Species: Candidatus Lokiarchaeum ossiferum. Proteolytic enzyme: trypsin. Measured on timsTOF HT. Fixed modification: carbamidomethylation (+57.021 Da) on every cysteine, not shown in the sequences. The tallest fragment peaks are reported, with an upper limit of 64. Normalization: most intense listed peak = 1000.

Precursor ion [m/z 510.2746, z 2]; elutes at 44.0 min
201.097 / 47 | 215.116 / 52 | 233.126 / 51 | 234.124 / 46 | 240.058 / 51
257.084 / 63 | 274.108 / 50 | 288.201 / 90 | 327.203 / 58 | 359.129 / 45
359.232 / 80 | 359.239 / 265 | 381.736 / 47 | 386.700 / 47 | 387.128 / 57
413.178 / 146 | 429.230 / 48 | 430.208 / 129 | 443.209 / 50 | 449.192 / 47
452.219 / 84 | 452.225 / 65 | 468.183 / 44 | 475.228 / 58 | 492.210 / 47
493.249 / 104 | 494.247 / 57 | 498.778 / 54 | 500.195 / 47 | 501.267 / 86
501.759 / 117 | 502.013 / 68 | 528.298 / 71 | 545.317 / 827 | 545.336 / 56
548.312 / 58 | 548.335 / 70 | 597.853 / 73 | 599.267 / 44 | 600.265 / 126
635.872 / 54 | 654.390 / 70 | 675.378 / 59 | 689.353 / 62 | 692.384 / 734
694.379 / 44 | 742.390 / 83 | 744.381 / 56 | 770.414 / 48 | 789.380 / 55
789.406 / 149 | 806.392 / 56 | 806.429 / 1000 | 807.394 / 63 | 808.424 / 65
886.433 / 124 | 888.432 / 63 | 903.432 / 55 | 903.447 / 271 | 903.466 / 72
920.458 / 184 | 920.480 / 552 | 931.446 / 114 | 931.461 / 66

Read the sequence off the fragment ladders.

Neutral precursor mass: 1018.535 Da, from m/z 510.2746 at charge 2+.

y fragments, read from the C-terminus, starting with one water and one proton (19.018):
y2 288.201: +269.183 = a gap (could be L/I + R, in either order)
y3 359.239: +71.038 = A
y4 545.317: +186.078 = W
y5 692.384: +147.067 = F
y6 806.429: +114.045 = N
y7 920.480: +114.051 = N
Delta (MH+ - last y): 99.06 = V

Reading, N- to C-terminus: VNNFWA(269.183 Da) (unresolved stretches are given as masses).

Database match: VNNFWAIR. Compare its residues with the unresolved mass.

The gap of 269.183 is IR, calculated 269.185.
Its calculated mass is 1018.535 Da, and the precursor gives 1018.535.

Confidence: 0.99
Ion assignments:
| m/z | ion |
|---|---|
| 806.429 | y6 |
| 545.317 | y4 |
| 692.384 | y5 |
| 920.480 | y7 |
| 903.447 | y7-NH3 |
| 359.239 | y3 |
| 789.406 | y6-NH3 |
| 501.759 | precursor-NH3^2 |
| 288.201 | y2 |
| 501.267 | precursor-H2O^2 |
| 452.225 | y7-NH3^2 |
| 475.228 | b4 |